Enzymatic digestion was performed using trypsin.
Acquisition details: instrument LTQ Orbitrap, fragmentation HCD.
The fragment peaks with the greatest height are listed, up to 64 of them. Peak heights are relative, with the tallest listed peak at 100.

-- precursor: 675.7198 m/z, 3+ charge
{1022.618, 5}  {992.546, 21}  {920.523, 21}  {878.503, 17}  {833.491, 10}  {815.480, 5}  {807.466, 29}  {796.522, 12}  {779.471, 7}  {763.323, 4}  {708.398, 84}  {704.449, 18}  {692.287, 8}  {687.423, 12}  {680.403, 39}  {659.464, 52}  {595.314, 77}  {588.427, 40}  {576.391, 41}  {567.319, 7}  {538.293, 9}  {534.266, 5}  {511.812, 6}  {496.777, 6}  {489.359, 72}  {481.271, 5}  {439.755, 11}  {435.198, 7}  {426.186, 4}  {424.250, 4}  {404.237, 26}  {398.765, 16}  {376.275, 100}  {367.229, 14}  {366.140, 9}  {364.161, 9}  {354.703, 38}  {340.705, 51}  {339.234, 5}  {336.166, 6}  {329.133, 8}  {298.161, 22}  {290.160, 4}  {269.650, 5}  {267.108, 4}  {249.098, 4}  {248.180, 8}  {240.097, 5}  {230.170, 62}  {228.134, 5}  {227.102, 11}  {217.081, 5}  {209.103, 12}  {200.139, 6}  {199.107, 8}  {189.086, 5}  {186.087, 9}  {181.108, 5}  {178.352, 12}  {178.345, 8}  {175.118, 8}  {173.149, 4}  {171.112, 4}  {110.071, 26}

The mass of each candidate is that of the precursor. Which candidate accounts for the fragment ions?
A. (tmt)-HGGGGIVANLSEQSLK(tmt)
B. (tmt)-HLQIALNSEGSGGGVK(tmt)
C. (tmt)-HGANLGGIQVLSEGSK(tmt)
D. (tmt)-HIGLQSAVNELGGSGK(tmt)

A, namely (tmt)-HGGGGIVANLSEQSLK(tmt). Matched b and y ions per candidate: 21 for A, 2 for B, 3 for C and 2 for D.

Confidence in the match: confident, 99%
Ion assignments: H immonium (110.071) | internal GI (171.112) | internal AN (186.087) | internal SE-CO (189.086) | internal NL-CO (200.139) | internal SE (217.081) | internal NL (228.134) | intact tag (230.170) | b4++ (269.650) | b5++ (298.161) | a1+ (339.234) | b6++ (354.703) | b1+ (367.229) | y1+ (376.275) | b7++ (404.237) | b2+ (424.250) | b8++ (439.755) | b3+ (481.271) | y2+ (489.359) | b9++ (496.777) | b4+ (538.293) | a5+ (567.319) | y3+ (576.391) | b5+ (595.314) | a6+ (680.403) | y4-NH3+ (687.423) | y4+ (704.449) | b6+ (708.398) | a7+ (779.471) | b7+ (807.466) | y5-H2O+ (815.480) | y5+ (833.491) | b8+ (878.503) | y6+ (920.523) | b9+ (992.546)